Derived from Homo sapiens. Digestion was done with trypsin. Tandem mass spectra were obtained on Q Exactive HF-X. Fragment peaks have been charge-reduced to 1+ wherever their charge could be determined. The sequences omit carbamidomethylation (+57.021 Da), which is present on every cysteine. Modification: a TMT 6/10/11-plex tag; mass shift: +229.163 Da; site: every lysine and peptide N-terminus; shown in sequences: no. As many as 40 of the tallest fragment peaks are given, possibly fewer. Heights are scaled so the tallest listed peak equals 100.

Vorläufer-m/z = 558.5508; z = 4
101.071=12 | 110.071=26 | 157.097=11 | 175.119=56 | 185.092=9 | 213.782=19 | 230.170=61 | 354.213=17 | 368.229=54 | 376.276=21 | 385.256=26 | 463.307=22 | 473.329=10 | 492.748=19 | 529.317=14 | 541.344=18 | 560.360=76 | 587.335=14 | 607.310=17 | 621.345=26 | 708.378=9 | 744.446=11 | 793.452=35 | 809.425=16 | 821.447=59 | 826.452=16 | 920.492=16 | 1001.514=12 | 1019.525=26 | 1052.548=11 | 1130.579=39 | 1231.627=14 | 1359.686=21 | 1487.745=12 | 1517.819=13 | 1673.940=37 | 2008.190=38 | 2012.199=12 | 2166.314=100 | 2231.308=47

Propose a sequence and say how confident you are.
GVGSGPHPPDTQQPSPSK
Probability correct: 99%

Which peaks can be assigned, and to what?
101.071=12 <immonium Q> | 110.071=26 <immonium H> | 157.097=11 <unknown> | 175.119=56 <unknown> | 185.092=9 <unknown> | 213.782=19 <unknown> | 230.170=61 <tag ion> | 354.213=17 <unknown> | 368.229=54 <unknown> | 376.276=21 <y1> | 385.256=26 <unknown> | 463.307=22 <y2> | 473.329=10 <unknown> | 492.748=19 <unknown> | 529.317=14 <unknown> | 541.344=18 <unknown> | 560.360=76 <y3> | 587.335=14 <b5> | 607.310=17 <b11-H2O^2> | 621.345=26 <unknown> | 708.378=9 <unknown> | 744.446=11 <y5> | 793.452=35 <a7> | 809.425=16 <unknown> | 821.447=59 <b7> | 826.452=16 <unknown> | 920.492=16 <unknown> | 1001.514=12 <unknown> | 1019.525=26 <unknown> | 1052.548=11 <unknown> | 1130.579=39 <b10> | 1231.627=14 <b11> | 1359.686=21 <b12> | 1487.745=12 <b13> | 1517.819=13 <unknown> | 1673.940=37 <unknown> | 2008.190=38 <unknown> | 2012.199=12 <unknown> | 2166.314=100 <unknown> | 2231.308=47 <unknown>

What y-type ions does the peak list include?
y1, y2, y3 and y5.